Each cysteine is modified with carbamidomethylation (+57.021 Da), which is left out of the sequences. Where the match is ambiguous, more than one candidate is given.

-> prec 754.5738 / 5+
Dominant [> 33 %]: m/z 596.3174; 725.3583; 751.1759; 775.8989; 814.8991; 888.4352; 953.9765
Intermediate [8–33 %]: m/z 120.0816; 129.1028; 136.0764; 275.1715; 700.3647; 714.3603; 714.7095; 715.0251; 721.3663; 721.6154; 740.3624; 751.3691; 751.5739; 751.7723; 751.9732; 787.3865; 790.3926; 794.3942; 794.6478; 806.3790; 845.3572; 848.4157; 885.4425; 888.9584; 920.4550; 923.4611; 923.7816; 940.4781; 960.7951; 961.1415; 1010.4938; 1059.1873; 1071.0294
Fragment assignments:
275.1715  y3+
596.3174  y6+
725.3583  y7+
888.4352  y8+
814.8991  y15++
740.3624  y21+++
920.4550  y26+++
700.3647  b7+
1010.4938  b9+
775.8989  b14++
953.9765  b18++
1071.0294  b20++
714.3603  b20+++
923.4611  b26+++
961.1415  b27+++
129.1028  y1-H2O+
806.3790  y15-NH3++
751.1759  precursor-NH3^5
120.0816  imm(F)
136.0764  imm(Y)
Ranked matches:
* RMVAGANFYIVGRDPAGMPHPETGKDLYEPSHGAK (good, 90%)
Modified residues: none | Theoretical neutral mass: 3767.8301 Da | Bond coverage: 10 of 34 | Taxon: Homo sapiens | Precursor neutral mass: 3767.833 Da | Stretches of unproven order: R1-N7, F8-Y9, I10-D14, P15-M18, P19-H20, P21-D26, P30-H32, G33-K35

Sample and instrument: The sample originates from Homo sapiens. Fragmentation technique: HCD.